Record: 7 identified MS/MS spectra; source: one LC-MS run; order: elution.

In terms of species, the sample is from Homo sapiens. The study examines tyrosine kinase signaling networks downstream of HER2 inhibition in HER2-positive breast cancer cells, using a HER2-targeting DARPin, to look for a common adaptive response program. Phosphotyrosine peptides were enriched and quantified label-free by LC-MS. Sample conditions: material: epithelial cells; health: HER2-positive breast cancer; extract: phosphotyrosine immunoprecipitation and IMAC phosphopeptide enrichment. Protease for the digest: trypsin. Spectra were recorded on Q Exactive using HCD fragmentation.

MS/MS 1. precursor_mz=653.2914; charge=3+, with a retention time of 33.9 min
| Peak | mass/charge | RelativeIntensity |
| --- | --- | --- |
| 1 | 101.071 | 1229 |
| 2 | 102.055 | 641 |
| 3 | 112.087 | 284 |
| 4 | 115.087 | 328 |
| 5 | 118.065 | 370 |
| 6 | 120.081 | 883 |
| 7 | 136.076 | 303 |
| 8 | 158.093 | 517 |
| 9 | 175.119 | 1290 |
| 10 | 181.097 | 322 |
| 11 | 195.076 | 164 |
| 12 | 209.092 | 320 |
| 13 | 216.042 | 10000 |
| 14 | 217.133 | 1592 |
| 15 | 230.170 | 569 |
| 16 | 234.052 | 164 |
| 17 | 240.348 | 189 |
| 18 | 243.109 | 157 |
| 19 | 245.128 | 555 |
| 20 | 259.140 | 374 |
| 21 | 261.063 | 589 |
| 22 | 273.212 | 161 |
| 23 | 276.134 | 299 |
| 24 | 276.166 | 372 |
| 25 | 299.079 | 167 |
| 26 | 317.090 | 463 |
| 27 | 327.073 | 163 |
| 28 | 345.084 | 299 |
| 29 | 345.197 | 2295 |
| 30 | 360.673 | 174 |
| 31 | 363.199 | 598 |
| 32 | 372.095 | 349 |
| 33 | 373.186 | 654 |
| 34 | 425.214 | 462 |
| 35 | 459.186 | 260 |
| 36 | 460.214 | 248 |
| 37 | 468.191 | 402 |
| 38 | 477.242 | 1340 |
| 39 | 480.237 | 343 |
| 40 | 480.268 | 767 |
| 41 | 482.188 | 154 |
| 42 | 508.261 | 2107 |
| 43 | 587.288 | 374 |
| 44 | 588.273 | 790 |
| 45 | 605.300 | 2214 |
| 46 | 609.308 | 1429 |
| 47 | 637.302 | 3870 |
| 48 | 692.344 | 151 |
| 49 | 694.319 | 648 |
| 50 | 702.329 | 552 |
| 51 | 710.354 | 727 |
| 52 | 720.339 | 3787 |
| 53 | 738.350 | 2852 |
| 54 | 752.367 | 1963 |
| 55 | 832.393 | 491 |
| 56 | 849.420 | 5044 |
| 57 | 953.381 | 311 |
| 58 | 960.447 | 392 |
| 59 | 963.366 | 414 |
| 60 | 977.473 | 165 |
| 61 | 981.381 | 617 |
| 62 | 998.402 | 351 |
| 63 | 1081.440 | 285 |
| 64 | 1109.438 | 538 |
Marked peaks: 175.119 -> y1 +R, 276.166 -> y2 +T, 363.199 -> y3 +S, 477.242 -> y4 +N, 605.300 -> y5 +Q, 752.367 -> y6 +F, 849.420 -> y7 +P, 425.214 -> y7++, 977.473 -> y8 +Q, 345.197 -> b1 +[TMT6plex]-D, 508.261 -> b2 +Y, 637.302 -> b3 +E, 738.350 -> b4 +T, 981.381 -> b5 +Y[Phospho], 1109.438 -> b6 +Q, 158.093 -> y1-NH3, 259.140 -> y2-NH3, 460.214 -> y4-NH3, 587.288 -> y5-H2O, 588.273 -> y5-NH3, 832.393 -> y7-NH3, 960.447 -> y8-NH3, 480.237 -> y8-H2O++, 720.339 -> b4-H2O, 963.366 -> b5-H2O, 480.268 -> a2, 609.308 -> a3, 710.354 -> a4, 953.381 -> a5, 1081.440 -> a6, 217.133 -> internal-PF-CO, 243.109 -> internal-QN, 245.128 -> internal-PF, 276.134 -> internal-FQ, 317.090 -> internal-TY[Phospho]-CO, 327.073 -> internal-TY[Phospho]-H2O, 345.084 -> internal-TY[Phospho], 372.095 -> internal-Y[Phospho]Q, 373.186 -> internal-QPF, 101.071 -> immonium Q, 102.055 -> immonium E, 112.087 -> immonium R-NH3, 120.081 -> immonium F, 136.076 -> immonium Y, 216.042 -> immonium Y(ph), 230.170 -> cleaved tag
Best hit: [TMT6plex]-DYETY[Phospho]QPFQNSTR, 0.98
Backbone bonds with an ion: 12 of 12

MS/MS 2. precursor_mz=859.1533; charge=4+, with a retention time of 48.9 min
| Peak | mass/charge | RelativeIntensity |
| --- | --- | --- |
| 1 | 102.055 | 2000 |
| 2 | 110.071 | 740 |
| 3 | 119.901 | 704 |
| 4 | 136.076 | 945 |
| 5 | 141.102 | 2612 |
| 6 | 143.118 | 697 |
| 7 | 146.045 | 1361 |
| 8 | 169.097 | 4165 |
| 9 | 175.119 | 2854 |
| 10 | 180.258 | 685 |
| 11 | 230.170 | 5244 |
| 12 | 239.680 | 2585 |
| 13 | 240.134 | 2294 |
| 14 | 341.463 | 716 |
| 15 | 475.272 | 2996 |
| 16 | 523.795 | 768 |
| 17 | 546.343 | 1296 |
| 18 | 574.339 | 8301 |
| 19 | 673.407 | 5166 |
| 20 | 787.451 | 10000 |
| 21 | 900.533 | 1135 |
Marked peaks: 175.119 -> y1 +R, 523.795 -> y7++, 475.272 -> b3 +[TMT6plex]-STG, 574.339 -> b4 +V, 673.407 -> b5 +V, 787.451 -> b6 +N, 900.533 -> b7 +I, 546.343 -> a4, 141.102 -> internal-PA-CO, 169.097 -> internal-PA, 240.134 -> internal-PAA, 102.055 -> immonium E, 136.076 -> immonium Y, 230.170 -> cleaved tag
Best hit: [TMT6plex]-STGVVNIPAAEC[Carbamidomethyl]LDEY[Phospho]EDDEAGQK[TMT6plex]ER, 0.90
Backbone bonds with an ion: 7 of 25

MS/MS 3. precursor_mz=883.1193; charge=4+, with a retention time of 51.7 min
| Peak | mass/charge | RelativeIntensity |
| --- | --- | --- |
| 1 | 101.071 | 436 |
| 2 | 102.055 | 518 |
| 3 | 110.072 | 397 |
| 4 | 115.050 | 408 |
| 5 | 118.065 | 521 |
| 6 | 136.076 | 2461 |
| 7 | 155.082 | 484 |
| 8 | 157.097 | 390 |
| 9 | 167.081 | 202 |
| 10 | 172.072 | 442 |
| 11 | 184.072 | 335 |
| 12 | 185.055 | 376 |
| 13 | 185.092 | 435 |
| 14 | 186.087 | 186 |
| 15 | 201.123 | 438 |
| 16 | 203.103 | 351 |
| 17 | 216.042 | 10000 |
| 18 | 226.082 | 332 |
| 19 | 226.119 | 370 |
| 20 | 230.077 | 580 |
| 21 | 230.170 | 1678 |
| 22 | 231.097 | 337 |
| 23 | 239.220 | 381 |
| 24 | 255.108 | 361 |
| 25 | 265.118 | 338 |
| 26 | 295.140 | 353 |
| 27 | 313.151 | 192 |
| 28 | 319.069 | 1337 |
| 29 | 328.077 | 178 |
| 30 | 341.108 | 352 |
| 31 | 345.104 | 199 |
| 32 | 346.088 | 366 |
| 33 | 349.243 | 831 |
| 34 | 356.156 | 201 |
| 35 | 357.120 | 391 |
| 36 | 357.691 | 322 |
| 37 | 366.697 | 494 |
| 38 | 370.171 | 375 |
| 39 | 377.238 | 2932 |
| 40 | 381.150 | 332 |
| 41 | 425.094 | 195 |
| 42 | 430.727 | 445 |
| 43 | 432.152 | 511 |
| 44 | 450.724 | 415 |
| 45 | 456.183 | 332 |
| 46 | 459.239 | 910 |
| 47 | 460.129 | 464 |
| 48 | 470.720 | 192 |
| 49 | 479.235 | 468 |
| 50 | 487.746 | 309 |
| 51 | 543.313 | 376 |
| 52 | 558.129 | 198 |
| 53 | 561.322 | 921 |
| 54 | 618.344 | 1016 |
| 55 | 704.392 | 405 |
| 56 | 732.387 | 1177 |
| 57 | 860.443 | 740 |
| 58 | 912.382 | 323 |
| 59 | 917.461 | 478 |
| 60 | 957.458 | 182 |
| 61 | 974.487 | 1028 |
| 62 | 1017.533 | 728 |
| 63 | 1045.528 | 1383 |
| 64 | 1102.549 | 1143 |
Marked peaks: 319.069 -> y2 +Y[Phospho]G, 432.152 -> y3 +L, 377.238 -> b1 +[TMT6plex]-F, 561.322 -> b3 +PS, 618.344 -> b4 +G, 732.387 -> b5 +N, 860.443 -> b6 +Q, 917.461 -> b7 +G, 974.487 -> b8 +G, 1045.528 -> b9 +A, 1102.549 -> b10 +G, 543.313 -> b3-H2O, 957.458 -> b8-NH3, 349.243 -> a1, 704.392 -> a5, 1017.533 -> a9, 172.072 -> internal-GGG, 186.087 -> internal-GGA, 226.119 -> internal-AGP, 295.140 -> internal-PSQ-H2O, 313.151 -> internal-PSQ, 345.104 -> internal-DND, 346.088 -> internal-DDD, 356.156 -> internal-PSGN, 370.171 -> internal-GPSQ, 460.129 -> internal-DNDD, 101.071 -> immonium Q, 102.055 -> immonium E, 136.076 -> immonium Y, 216.042 -> immonium Y(ph), 230.170 -> cleaved tag
Best hit: [TMT6plex]-FPSGNQGGAGPSQGSGGGTGGSVYTEDNDDDLY[Phospho]G, 0.90
Backbone bonds with an ion: 11 of 33

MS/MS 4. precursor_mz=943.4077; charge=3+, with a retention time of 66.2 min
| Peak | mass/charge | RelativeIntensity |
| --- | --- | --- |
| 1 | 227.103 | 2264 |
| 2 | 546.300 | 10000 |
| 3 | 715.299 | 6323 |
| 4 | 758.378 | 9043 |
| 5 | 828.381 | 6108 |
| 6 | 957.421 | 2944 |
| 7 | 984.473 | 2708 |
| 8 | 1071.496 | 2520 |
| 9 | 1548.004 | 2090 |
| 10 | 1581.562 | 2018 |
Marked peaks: 546.300 -> y6, 758.378 -> y8 +PD, 984.473 -> y10 +PE, 1071.496 -> y11 +S, 715.299 -> b3 +[TMT6plex]-Y[Phospho]QN, 828.381 -> b4 +L, 957.421 -> b5 +E, 227.103 -> internal-PE
Best hit: [TMT6plex]-Y[Phospho]QNLENDEDGAQASPEPDGGVGTR, 0.90
Backbone bonds with an ion: 7 of 23

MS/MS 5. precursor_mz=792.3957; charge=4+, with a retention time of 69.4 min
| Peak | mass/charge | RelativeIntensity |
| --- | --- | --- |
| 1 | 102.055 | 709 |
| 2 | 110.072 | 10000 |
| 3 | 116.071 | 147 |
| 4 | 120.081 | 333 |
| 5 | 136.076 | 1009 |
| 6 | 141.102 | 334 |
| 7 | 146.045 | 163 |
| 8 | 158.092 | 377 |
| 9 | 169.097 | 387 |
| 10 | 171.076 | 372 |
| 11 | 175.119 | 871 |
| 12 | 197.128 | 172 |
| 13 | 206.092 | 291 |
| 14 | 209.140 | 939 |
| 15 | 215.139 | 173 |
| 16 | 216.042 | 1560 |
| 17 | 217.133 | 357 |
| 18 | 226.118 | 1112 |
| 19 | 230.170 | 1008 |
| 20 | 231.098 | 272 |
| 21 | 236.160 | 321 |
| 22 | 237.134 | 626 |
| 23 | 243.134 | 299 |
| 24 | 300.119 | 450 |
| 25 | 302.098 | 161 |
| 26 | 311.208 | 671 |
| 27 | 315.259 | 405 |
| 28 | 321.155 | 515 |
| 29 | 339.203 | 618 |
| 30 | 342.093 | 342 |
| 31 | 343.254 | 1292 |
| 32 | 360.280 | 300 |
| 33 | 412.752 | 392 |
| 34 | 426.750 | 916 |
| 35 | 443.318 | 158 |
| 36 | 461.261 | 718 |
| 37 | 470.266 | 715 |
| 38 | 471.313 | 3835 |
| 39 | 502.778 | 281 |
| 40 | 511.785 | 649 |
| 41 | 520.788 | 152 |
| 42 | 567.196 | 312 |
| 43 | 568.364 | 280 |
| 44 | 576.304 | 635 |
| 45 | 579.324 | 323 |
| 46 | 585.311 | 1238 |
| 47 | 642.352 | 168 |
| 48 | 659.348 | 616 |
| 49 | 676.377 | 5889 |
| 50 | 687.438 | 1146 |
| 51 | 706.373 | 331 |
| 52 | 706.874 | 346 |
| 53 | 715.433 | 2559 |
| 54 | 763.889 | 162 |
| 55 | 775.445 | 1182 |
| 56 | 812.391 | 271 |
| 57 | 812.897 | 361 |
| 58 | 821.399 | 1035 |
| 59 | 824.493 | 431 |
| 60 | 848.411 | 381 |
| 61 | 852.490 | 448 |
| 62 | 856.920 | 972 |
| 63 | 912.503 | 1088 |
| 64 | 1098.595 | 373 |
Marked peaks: 175.119 -> y1 +R, 579.324 -> y5, 676.377 -> y6 +P, 775.445 -> y7 +V, 912.503 -> y8 +H, 1098.595 -> y10 +SV, 343.254 -> b1 +[TMT6plex]-L, 471.313 -> b2 +Q, 568.364 -> b3 +P, 715.433 -> b4 +F, 852.490 -> b5 +H, 426.750 -> b5++, 470.266 -> b6++ +S, 520.788 -> b7++ +T, 585.311 -> b8++ +E, 706.373 -> b10++ +LE, 763.889 -> b11++ +D, 821.399 -> b12++ +D, 856.920 -> b13++ +A, 158.092 -> y1-NH3, 321.155 -> y2-NH3, 659.348 -> y6-NH3, 461.261 -> b6-H2O++, 511.785 -> b7-H2O++, 576.304 -> b8-H2O++, 812.391 -> b12-H2O++, 848.411 -> b13-NH3++, 315.259 -> a1, 443.318 -> a2, 687.438 -> a4, 824.493 -> a5, 141.102 -> internal-PA-CO, 169.097 -> internal-PA, 197.128 -> internal-VP, 209.140 -> internal-VH-CO, 215.139 -> internal-EL-CO, 226.118 -> internal-QP, 231.098 -> internal-TE, 237.134 -> internal-VH, 243.134 -> internal-EL, 302.098 -> internal-DDA, 339.203 -> internal-PAGL, 567.196 -> internal-Y[Phospho]SVH, 102.055 -> immonium E, 110.072 -> immonium H, 120.081 -> immonium F, 136.076 -> immonium Y, 216.042 -> immonium Y(ph), 230.170 -> cleaved tag, 706.874 -> b10++ isotope, 812.897 -> b12-H2O++ isotope
Best hit: [TMT6plex]-LQPFHSTELEDDAIY[Phospho]SVHVPAGLYR, 0.98
Backbone bonds with an ion: 18 of 24

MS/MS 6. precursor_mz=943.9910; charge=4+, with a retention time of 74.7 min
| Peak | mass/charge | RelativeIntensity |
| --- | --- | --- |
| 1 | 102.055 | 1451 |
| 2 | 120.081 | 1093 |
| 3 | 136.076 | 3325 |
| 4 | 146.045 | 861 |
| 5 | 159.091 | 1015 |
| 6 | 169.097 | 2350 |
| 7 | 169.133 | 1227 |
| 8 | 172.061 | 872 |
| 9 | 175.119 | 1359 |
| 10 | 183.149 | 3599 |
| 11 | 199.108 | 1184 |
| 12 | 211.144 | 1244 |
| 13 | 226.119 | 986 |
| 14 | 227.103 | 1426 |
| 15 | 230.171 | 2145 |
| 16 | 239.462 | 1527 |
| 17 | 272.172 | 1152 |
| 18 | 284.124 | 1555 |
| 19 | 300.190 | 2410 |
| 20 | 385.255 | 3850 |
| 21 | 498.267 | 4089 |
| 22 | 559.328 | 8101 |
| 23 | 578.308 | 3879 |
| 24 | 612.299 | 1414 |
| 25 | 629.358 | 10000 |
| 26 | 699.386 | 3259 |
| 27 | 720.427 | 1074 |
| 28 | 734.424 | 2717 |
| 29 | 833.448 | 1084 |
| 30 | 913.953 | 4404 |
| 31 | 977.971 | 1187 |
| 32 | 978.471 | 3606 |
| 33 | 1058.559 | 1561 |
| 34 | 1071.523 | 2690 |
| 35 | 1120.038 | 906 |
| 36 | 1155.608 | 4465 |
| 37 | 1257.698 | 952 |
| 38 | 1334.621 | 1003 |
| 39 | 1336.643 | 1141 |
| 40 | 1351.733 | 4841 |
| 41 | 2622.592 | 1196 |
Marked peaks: 175.119 -> y1 +R, 272.172 -> y2 +P, 385.255 -> y3 +L, 833.448 -> y7, 1058.559 -> y9 +PQ, 1155.608 -> y10 +P, 578.308 -> y10++, 1351.733 -> y12 +PV, 559.328 -> b3 +[TMT6plex]-LTD, 1257.698 -> b7, 629.358 -> b7++, 734.424 -> b9++ +PI, 977.971 -> b12++ +Y[Phospho]DE, 169.097 -> internal-AP, 183.149 -> internal-PI-CO, 199.108 -> internal-EP-CO, 211.144 -> internal-PI, 226.119 -> internal-PQ, 227.103 -> internal-EP, 284.124 -> internal-PEG, 699.386 -> internal-DPK[TMT6plex]E, 102.055 -> immonium E, 136.076 -> immonium Y, 230.171 -> cleaved tag
Best hit: [TMT6plex]-LTDPK[TMT6plex]EDPIY[Phospho]DEPEGLAPVPPQGLYDLPR, 0.90
Backbone bonds with an ion: 11 of 28

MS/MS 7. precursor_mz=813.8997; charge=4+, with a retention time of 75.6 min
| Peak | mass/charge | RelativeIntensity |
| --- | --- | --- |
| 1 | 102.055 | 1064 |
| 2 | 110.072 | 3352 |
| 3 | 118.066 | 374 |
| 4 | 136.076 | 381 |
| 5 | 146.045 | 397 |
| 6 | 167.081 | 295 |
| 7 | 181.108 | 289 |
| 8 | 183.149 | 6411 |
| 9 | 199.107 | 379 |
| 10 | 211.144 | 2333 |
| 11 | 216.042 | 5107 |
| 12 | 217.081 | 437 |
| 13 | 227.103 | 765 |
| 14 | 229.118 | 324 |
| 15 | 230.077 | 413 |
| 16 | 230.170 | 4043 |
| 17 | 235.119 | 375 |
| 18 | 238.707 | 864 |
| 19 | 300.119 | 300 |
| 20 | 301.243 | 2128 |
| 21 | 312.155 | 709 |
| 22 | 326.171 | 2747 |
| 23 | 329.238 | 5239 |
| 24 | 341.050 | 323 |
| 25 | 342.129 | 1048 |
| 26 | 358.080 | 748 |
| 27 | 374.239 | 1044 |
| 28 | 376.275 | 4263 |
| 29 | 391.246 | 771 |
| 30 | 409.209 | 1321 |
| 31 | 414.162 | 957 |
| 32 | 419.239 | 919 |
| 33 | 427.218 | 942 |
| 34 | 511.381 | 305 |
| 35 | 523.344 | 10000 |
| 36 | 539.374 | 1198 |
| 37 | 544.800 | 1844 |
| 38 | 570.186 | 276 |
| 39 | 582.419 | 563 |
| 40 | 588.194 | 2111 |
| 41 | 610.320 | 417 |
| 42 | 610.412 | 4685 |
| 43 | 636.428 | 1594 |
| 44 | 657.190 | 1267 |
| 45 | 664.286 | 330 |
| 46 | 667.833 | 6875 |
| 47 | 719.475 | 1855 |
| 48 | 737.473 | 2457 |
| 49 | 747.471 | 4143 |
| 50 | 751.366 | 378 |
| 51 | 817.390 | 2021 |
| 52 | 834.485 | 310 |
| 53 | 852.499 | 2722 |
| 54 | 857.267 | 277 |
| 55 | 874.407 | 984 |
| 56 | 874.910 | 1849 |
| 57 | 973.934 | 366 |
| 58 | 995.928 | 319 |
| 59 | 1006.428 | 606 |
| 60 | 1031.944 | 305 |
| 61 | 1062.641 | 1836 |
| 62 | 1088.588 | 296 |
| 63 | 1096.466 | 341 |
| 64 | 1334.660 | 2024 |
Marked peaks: 376.275 -> y1 +K[TMT6plex], 523.344 -> y2 +F, 636.428 -> y3 +I, 737.473 -> y4 +T, 852.499 -> y5 +D, 1062.641 -> y7 +PI, 329.238 -> b1 +[TMT6plex]-V, 539.374 -> b3 +PL, 610.412 -> b4 +A, 747.471 -> b5 +H, 374.239 -> b5++, 1088.588 -> b8 +PED, 544.800 -> b8++, 610.320 -> b9++ +M, 1334.660 -> b10 +D, 667.833 -> b10++, 817.390 -> b13++ +PSD, 874.407 -> b14++ +N, 995.928 -> b15++ +Y[Phospho], 834.485 -> y5-H2O, 301.243 -> a1, 511.381 -> a3, 582.419 -> a4, 719.475 -> a5, 183.149 -> internal-PL-CO, 199.107 -> internal-PE-CO, 211.144 -> internal-PL, 217.081 -> internal-DT, 227.103 -> internal-PE, 229.118 -> internal-ID, 230.077 -> internal-DN, 235.119 -> internal-HP, 300.119 -> internal-DPS, 326.171 -> internal-PID, 342.129 -> internal-PED, 358.080 -> internal-NY[Phospho], 414.162 -> internal-PSDN, 419.239 -> internal-PLAH, 427.218 -> internal-PIDT, 588.194 -> internal-PEDMD, 657.190 -> internal-PSDNY[Phospho], 102.055 -> immonium E, 110.072 -> immonium H, 136.076 -> immonium Y, 216.042 -> immonium Y(ph), 230.170 -> cleaved tag, 874.910 -> b14++ isotope
Best hit: [TMT6plex]-VPLAHPEDMDPSDNY[Phospho]AEPIDTIFK[TMT6plex], 0.99
Backbone bonds with an ion: 16 of 23